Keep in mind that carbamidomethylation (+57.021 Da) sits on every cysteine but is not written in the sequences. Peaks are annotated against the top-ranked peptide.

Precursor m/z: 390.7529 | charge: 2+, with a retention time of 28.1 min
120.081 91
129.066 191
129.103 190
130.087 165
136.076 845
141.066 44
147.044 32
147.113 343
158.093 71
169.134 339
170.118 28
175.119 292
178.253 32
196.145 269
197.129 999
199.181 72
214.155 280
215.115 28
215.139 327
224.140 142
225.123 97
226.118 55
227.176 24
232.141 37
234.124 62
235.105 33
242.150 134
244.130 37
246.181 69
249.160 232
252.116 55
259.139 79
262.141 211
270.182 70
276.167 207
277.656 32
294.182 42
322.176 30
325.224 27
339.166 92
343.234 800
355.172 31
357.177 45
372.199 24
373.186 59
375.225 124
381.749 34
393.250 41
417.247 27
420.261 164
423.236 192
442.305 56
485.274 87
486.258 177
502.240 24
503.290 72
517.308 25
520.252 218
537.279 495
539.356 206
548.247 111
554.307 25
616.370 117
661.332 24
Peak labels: {"y(1) +K": 147.113, "y(2) +V": 246.181, "y(3) +P": 343.234, "y(4) +V": 442.305, "y(5) +P": 539.356, "y(5)(2+)": 270.182, "b(2) +QL": 242.150, "y(1)-18": 129.103, "y(1)-17": 130.087, "y(3)-18": 325.224, "b(2)-18": 224.140, "b(2)-17": 225.123, "b(3)-17": 322.176, "b(4)-18": 420.261, "a(2)": 214.155, "prec-18(2+)": 381.749, "internal-PVP": 294.182, "internal-PVPV": 393.250}
Call: QLPVPVK
Match probability: 99%
Monoisotopic mass: 779.4905 Da
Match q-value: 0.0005
Precursor neutral mass: 779.491 Da
Order not fixed by the main ion series: Q1-L2

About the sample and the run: The sample analysed here came from Moorella thermoacetica ATCC 39073. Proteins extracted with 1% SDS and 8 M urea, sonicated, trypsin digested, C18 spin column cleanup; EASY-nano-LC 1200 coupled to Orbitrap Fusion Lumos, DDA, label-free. The proteins underwent trypsin digestion. Instrument: Orbitrap Fusion Lumos, HCD.